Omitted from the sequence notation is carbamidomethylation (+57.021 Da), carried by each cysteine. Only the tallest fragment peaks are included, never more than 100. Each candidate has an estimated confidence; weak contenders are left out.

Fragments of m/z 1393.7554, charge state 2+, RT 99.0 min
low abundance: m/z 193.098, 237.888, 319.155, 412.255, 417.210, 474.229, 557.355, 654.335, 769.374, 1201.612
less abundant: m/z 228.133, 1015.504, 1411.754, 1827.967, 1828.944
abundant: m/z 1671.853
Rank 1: ALVQLSYAIGVPYPLSVFVDSYGTVK, fairly high
Formula: C133H204N28O37 | Calculated monoisotopic mass: 2785.4942 Da | Precursor error: +0.7 ppm | Share of listed intensity explained: 73% | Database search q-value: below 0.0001 | Protein's organism: Phaeodactylum tricornutum | Observed mass: 2785.496 Da | Residues the ladder does not order: A1-Q4, L5-I9, G10-V11, P12-Y13, P14-L15, S16-V17, F18-V19, S21-K26
Marked peaks: 654.335 = y6; 769.374 = y7; 1015.504 = y9; 1201.612 = y11; 1411.754 = y13; 1671.853 = y15; 1827.967 = y17; 412.255 = b4; 228.133 = internal VQ

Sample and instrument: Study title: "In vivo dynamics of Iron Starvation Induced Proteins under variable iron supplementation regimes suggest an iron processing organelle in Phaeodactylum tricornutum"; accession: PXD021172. The sample derives from Phaeodactylum tricornutum. Recorded for this sample: material: cells. Digestion was done with trypsin. Instrument for these spectra: Q Exactive Plus.